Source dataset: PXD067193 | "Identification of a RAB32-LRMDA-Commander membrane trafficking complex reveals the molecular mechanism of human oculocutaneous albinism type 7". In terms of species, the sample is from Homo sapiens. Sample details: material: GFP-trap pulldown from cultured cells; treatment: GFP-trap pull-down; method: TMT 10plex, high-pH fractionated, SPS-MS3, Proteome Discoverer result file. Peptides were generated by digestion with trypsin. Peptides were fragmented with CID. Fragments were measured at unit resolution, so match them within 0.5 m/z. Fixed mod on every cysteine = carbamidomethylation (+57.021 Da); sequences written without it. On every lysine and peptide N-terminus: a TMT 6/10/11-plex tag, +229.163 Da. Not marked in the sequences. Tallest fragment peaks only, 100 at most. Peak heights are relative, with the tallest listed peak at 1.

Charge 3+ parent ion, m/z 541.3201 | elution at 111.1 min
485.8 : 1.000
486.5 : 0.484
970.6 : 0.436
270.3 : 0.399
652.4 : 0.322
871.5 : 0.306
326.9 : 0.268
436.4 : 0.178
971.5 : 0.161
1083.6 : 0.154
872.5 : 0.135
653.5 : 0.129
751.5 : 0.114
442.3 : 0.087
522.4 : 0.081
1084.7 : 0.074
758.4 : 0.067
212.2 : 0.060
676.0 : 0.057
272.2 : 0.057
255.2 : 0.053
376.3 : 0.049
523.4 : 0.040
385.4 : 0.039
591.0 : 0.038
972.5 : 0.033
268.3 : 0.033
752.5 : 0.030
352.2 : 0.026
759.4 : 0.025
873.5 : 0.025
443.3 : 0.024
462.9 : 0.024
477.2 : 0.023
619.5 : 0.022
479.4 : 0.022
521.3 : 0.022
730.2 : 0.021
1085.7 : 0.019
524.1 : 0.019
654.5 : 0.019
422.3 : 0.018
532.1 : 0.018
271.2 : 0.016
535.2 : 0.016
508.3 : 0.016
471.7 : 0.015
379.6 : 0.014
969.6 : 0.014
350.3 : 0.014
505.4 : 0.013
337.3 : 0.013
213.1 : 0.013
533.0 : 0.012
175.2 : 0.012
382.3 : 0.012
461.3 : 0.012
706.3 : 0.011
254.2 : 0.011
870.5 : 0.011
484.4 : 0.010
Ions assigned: 272.2 (y2 +PR); 385.4 (y3 +L); 442.3 (y4 +G); 270.3 (y5²⁺ +P); 652.4 (y6 +L); 326.9 (y6²⁺); 751.5 (y7 +V); 376.3 (y7²⁺); 758.4 (b5); 871.5 (b6 +L); 436.4 (b6²⁺); 970.6 (b7 +V); 485.8 (b7²⁺); 1083.6 (b8 +L); 591.0 (b9²⁺ +P); 619.5 (b10²⁺ +G); 676.0 (b11²⁺ +L); 255.2 (y2-NH3); 521.3 (y5-H2O); 522.4 (y5-NH3); 653.5 (y6+i); 752.5 (y7+i); 759.4 (b5+i); 872.5 (b6+i); 971.5 (b7+i); 1084.7 (b8+i)
Putative peptide: QLGDDLVLPGLPR, high
Formula: C70[13C]4H125N18[15N]O21
Calculated monoisotopic mass: 1620.9402 Da
Intensity explained: 79%
Bonds covered: 7 of 12
Protein: Leucine-rich melanocyte differentiation-associated protein (LRMDA, Q9H2I8)
Protein's organism: Homo sapiens
Observed mass: 1620.938 Da
Order not fixed by the main ion series: Q1-D5, P12-R13